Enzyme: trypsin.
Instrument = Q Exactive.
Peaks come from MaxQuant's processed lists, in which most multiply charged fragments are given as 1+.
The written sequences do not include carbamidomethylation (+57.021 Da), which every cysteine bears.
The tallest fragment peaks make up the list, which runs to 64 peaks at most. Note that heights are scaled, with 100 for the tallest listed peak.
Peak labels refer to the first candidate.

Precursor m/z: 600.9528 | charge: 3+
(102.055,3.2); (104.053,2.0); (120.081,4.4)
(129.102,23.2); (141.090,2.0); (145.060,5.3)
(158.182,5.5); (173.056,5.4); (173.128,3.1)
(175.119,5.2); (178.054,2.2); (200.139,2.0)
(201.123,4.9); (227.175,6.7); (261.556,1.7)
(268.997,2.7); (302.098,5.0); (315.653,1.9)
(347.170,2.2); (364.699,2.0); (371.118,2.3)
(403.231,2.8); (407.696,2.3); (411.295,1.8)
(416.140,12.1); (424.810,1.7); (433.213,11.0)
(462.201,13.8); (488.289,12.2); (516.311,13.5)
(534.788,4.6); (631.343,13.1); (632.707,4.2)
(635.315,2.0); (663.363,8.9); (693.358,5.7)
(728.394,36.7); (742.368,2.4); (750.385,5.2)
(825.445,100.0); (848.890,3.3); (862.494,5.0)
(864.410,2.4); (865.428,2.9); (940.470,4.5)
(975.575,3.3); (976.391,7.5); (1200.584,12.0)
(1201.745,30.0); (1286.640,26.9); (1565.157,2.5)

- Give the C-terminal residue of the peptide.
  Arginine, symbol R.

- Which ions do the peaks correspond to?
  - y_7, 825.445
- y_6, 728.394
- y_11, 1286.640
- internal-SMKD, 462.201
- y_4, 516.311
- y_5, 631.343
- b_4, 416.140
- b_9, 976.391
- internal-LL, 227.175
- y_12^2, 693.358
- b_2, 173.056
- a_2, 145.060
- y_1, 175.119
- y_13^2, 750.385
- b_3, 302.098
- y_9^2, 534.788
- y_8, 940.470
- imm. E, 102.055
- y_3, 403.231
- y_11-NH3^2, 635.315
- y_6^2, 364.699
- imm. M, 104.053

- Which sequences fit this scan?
  DGENVSMKDPPDLLDR - almost certain, 99%

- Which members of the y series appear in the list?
  y1, y3, y4, y5, y6, y7, y8, y9, y11, y12 and y13.

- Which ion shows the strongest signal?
  You are looking at y_7 at m/z 825.445, which corresponds to the last 7 residues (PPDLLDR), charge 1+.

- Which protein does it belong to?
  Spermatid perinuclear RNA-binding protein (STRBP, Q96SI9), residues 177 to 192.

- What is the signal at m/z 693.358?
  m/z 693.358 is labelled y_12^2, which refers to the last 12 residues (VSMKDPPDLLDR), charge 2+.